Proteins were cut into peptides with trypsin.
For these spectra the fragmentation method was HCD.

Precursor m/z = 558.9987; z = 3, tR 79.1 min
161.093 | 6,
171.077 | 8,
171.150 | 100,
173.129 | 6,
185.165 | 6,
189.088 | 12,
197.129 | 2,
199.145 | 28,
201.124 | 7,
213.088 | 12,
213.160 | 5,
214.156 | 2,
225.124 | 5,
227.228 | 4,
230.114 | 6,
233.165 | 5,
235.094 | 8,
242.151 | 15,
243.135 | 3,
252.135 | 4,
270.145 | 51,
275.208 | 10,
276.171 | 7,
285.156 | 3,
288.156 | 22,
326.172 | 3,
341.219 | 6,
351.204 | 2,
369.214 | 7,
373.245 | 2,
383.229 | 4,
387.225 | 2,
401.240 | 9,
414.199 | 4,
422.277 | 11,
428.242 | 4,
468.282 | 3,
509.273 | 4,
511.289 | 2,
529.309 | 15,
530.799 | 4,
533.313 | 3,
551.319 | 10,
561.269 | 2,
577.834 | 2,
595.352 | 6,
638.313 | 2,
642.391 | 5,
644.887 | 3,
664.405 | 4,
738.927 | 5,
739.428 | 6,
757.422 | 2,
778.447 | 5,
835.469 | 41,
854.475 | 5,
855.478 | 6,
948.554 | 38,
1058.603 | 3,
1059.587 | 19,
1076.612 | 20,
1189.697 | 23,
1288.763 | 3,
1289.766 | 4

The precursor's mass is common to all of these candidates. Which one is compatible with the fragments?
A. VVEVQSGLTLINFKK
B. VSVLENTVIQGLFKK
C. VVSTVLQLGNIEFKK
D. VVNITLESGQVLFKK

C
The b and y ions that match come to 4 for A, 2 for B, 15 for C and 4 for D.

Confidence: very strong, 99%
Fragment annotation: y2 +KK (275.21); y3 +F (422.28); y4 +E (551.32); y5 +I (664.41); y6 +N (778.45); y7 +G (835.47); y8 +L (948.55); y9 +Q (1076.61); y10 +L (1189.70); y10^2+ (595.35); y11 +V (1288.76); y11^2+ (644.89); y13^2+ +ST (738.93); b2 +VV (199.15); b4 +ST (387.23); y4-18 (533.31); y9-18 (1058.60); y9-17 (1059.59); b4-18 (369.21); b5-18 (468.28); a2 (171.15); int. ST-28 (161.09); int. ST-18 (171.08); int. TV-28 (173.13); int. VL-28 (185.17); int. ST (189.09); int. TV (201.12); int. VL (213.16); int. LQ-28 (214.16); int. IE-18 (225.12); int. LQ (242.15); int. IE (243.14); int. VST-18 (270.15); int. FK (276.17); int. LGN (285.16); int. VST (288.16); int. VLQ (341.22); int. STVL (401.24); int. GNIE (414.20); y13^2+ 13C (739.43); y11 13C (1289.77)